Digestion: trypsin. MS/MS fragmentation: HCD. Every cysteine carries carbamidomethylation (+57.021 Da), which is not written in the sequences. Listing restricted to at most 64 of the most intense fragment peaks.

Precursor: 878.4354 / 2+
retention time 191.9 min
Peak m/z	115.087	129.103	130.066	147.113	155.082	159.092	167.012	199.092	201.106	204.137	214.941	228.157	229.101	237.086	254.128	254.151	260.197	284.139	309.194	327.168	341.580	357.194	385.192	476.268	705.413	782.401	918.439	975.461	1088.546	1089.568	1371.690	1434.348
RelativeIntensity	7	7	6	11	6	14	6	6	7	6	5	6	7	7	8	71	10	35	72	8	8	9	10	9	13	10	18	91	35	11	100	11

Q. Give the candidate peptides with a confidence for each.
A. VGPMPWLGPQ(+0.98)TDESIK 0.99

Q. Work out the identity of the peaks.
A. {"147.113": "y1", "260.197": "y2", "476.268": "y4", "918.439": "y8", "975.461": "y9", "1088.546": "y10", "1371.690": "y12", "254.151": "b3", "385.192": "b4", "129.103": "a2", "357.194": "a4", "155.082": "internal GP", "201.106": "internal PM-CO", "229.101": "internal PM", "284.139": "internal PW", "159.092": "imm W"}